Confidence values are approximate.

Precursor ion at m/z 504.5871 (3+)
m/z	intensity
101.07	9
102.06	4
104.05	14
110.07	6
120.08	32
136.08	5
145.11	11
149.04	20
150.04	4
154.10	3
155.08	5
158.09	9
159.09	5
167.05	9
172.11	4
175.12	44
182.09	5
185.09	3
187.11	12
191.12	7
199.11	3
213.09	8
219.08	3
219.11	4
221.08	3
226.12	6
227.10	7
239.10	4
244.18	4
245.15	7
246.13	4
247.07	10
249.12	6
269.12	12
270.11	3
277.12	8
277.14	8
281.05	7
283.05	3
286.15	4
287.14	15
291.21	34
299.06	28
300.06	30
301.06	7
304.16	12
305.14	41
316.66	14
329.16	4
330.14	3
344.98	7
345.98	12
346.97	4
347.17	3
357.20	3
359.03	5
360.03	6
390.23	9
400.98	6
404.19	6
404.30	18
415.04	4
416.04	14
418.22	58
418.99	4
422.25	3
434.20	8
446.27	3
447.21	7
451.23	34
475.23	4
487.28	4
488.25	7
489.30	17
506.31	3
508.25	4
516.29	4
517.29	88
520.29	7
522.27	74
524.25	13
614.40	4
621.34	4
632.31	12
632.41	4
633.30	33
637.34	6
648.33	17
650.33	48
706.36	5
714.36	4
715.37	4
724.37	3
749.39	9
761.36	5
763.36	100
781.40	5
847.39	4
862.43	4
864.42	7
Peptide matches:
  (itraq4)-C(cam)LVMDVQAFER, 99%
Elemental formula: C62[13C]3H106N17[15N]O19S2
Mass error: +0.0 ppm
Explained intensity: 64%
Cleavages seen: 10 of 10
Observed mass: 1510.739 Da
What each peak is:
- imm. Q, 101.07
- imm. E, 102.06
- imm. M, 104.05
- imm. F, 120.08
- cleaved tag, 145.11
- y_1-NH3, 158.09
- y_1, 175.12
- internal AF-CO, 191.12
- internal MD-CO, 219.08
- internal AF, 219.11
- y_3++, 226.12
- internal MD, 247.07
- internal FE-CO, 249.12
- internal FE, 277.12
- a_1, 277.14
- y_2-H2O, 286.15
- y_2-NH3, 287.14
- y_2, 304.16
- b_1, 305.14
- y_5-H2O++, 316.66
- internal QAF, 347.17
- a_2, 390.23
- b_2, 418.22
- y_3-NH3, 434.20
- y_3, 451.23
- a_3, 489.30
- b_3, 517.29
- y_4, 522.27
- y_5-H2O, 632.31
- y_5-NH3, 633.30
- b_4, 648.33
- y_5, 650.33
- y_6, 749.39
- b_5, 763.36
- y_7-NH3, 847.39
- b_6, 862.43
- y_7, 864.42

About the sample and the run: The sample is from Mus musculus. Digest: trypsin. The instrument was Q Exactive.